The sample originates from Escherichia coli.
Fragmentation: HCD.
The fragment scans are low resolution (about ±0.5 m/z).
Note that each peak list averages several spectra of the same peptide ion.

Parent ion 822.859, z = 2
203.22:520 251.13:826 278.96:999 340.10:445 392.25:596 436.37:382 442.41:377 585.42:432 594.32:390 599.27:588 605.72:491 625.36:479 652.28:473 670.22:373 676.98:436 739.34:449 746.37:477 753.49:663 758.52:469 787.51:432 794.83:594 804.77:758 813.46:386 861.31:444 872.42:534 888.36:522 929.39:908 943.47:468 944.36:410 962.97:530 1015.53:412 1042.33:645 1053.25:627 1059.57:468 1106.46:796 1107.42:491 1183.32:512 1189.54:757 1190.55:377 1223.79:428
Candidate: FMLFYGM[Oxidation]SSESAMK (0.99)
Modified residues: oxidation on M7; Elemental formula: C73H109N15O22S3; Theoretical neutral mass: 1643.7034 Da; Bonds covered: 6 of 13; From protein: GMP reductase (guaC, P60560); Protein positions: 263-276; Residues whose order the peaks leave open: F1-L3, G6-M7, S9-E10, S11-K14
Peak labels:
mz,ion
251.13,a2
1106.46,y10
392.25,b3
888.36,b7-H2O
1107.42,y10 isotope
652.28,y6
943.47,y9
739.34,y7
436.37,y4